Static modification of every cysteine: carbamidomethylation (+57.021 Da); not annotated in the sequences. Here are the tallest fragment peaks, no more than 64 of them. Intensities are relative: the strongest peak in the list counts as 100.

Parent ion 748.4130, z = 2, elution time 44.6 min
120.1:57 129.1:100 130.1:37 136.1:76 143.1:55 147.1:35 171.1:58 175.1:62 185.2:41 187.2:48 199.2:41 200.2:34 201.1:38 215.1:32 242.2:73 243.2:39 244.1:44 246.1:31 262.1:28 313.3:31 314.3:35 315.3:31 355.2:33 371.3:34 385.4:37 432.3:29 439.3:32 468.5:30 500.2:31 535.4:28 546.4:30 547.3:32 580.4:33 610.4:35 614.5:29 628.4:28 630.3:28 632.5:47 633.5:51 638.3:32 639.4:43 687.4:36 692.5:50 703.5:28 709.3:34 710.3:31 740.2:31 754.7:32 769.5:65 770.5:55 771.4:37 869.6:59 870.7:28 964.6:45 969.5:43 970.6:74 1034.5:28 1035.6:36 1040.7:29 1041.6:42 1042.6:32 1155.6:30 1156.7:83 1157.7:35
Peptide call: LGAVDATVHTVLGSR (99%)
PTMs: none; Precursor error: -2.7 ppm; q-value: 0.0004; Protein match: protein disulfide-isomerase (A0A913WX66); Species: Exaiptasia diaphana
Fragment assignments: b3 at 242.2; y7 at 769.5; y1 at 175.1; b2 at 171.1; a2 at 143.1; y6 at 632.5; y9 at 969.5; y7++ at 385.4; y11 at 1155.6; y10 at 1040.7; y4 at 432.3; y6-H2O at 614.5; b7 at 628.4; y2 at 262.1

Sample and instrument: organism=Exaiptasia diaphana. Sample details: material: host tissue fraction (symbionts removed). The peptides result from digestion with trypsin. For these measurements the instrument was Orbitrap Fusion Lumos and fragmentation was done by HCD. The fragment scans are low resolution (about ±0.5 m/z).